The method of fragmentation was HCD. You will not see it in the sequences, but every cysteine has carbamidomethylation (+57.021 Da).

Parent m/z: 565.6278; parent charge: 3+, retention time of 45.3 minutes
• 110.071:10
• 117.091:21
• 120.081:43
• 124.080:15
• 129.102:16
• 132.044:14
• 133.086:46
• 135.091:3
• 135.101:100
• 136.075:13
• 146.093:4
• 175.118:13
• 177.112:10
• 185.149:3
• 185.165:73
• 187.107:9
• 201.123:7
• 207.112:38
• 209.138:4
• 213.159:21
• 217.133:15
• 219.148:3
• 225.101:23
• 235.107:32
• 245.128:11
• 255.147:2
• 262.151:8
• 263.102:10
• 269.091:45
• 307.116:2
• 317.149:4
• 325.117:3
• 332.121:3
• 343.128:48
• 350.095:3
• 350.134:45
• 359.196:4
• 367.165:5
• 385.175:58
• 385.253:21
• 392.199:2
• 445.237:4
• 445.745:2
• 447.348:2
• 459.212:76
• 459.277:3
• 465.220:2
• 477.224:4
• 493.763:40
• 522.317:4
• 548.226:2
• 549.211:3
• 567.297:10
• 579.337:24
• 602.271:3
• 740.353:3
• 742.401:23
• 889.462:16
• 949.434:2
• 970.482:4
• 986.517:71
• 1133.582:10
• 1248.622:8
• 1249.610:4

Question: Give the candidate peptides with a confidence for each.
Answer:
#1 VLSFDFPFYGHPLR, probability 99%

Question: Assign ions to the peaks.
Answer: 185.165 a2, 986.517 y8, 350.134 int(SFD), 120.081 immonium F, 493.763 y8 2+, 579.337 y5, 742.401 y6, 213.159 b2, 385.253 y3, 889.462 y7, 175.118 y1, 136.075 immonium Y, 567.297 y9 2+, 110.071 immonium H, 1133.582 y9, 1248.622 y10, 445.237 y7 2+, 522.317 y4, 332.121 int(SFD-H2O), 602.271 int(PFYGH), 392.199 int(FPF)